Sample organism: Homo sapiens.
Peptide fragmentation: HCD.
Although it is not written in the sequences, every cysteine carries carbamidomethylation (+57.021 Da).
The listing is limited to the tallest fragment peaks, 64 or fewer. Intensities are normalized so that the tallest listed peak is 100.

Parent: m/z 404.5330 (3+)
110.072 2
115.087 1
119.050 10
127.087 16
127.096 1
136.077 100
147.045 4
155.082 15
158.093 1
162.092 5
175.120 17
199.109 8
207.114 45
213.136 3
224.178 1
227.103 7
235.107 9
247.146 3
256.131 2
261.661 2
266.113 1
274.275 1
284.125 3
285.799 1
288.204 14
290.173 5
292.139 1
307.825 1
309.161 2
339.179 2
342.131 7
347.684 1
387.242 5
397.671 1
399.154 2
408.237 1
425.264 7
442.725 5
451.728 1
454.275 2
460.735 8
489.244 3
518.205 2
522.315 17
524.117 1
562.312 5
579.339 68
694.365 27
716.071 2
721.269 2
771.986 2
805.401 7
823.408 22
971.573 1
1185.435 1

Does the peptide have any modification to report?
None.

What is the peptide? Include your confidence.
YAGPEDGPHLR
Reliability: 99%
Alternatives: none close

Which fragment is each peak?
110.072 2 imm(H)
115.087 1 unknown
119.050 10 unknown
127.087 16 internal GP-CO
127.096 1 unknown
136.077 100 imm(Y)
147.045 4 unknown
155.082 15 internal GP
158.093 1 y1-NH3
162.092 5 unknown
175.120 17 y1
199.109 8 internal PE-CO
207.114 45 a2
213.136 3 y3++
224.178 1 unknown
227.103 7 internal PE
235.107 9 b2
247.146 3 unknown
256.131 2 unknown
261.661 2 y4++
266.113 1 internal GPE-H2O
274.275 1 unknown
284.125 3 internal GPE
285.799 1 unknown
288.204 14 y2
290.173 5 y5++
292.139 1 internal GPH
307.825 1 unknown
309.161 2 unknown
339.179 2 unknown
342.131 7 internal PED
347.684 1 y6++
387.242 5 unknown
397.671 1 unknown
399.154 2 internal GPED
408.237 1 y3-NH3
425.264 7 y3
442.725 5 unknown
451.728 1 y8-H2O++
454.275 2 unknown
460.735 8 y8++
489.244 3 y9++
518.205 2 unknown
522.315 17 y4
524.117 1 unknown
562.312 5 y5-NH3
579.339 68 y5
694.365 27 y6
716.071 2 unknown
721.269 2 unknown
771.986 2 unknown
805.401 7 y7-H2O
823.408 22 y7
971.573 1 unknown
1185.435 1 unknown

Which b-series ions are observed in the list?
b2.

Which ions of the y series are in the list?
y1, y2, y3, y4, y5, y6, y7, y8 and y9.

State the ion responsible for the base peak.
The peak at m/z 136.077 belongs to imm(Y), i.e. the immonium ion of tyrosine.